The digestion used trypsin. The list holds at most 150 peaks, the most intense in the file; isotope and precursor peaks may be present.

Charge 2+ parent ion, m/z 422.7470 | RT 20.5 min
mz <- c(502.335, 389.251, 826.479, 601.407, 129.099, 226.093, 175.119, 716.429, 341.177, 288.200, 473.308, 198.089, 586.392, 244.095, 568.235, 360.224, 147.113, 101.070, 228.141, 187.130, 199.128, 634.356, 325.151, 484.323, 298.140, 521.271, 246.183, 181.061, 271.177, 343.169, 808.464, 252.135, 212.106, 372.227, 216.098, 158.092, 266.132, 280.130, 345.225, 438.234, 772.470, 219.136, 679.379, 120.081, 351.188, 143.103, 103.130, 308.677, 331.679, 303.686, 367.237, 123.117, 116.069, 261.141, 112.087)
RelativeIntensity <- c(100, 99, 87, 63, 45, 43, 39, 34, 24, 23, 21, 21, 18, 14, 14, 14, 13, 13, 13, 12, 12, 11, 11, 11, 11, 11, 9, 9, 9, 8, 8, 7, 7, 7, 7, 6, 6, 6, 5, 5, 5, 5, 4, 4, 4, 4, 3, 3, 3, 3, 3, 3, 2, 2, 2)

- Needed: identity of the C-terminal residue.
  Arginine (R)

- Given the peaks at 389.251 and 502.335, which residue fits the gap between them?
  Difference 113.084, in line with leucine or isoleucine (L/I) (residue mass 113.084).

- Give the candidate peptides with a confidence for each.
  QDVLTIR
P(correct): 0.99

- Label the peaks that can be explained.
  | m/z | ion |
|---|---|
| 175.119 | y1+ |
| 288.200 | y2+ |
| 389.251 | y3+ |
| 502.335 | y4+ |
| 601.407 | y5+ |
| 716.429 | y6+ |
| 244.095 | b2+ |
| 158.092 | y1-NH3+ |
| 271.177 | y2-NH3+ |
| 372.227 | y3-NH3+ |
| 484.323 | y4-H2O+ |
| 325.151 | b3-H2O+ |
| 438.234 | b4-H2O+ |
| 101.070 | a1+ |
| 216.098 | a2+ |
| 112.087 | imm R-NH3 |

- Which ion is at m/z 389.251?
  m/z 389.251 is identified as y3+, representing the last 3 residues (TIR), charge 1+.

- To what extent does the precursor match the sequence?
  Theoretical m/z 422.7480; mass error -2.3 ppm.

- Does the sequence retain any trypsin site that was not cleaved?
  Zero missed sites.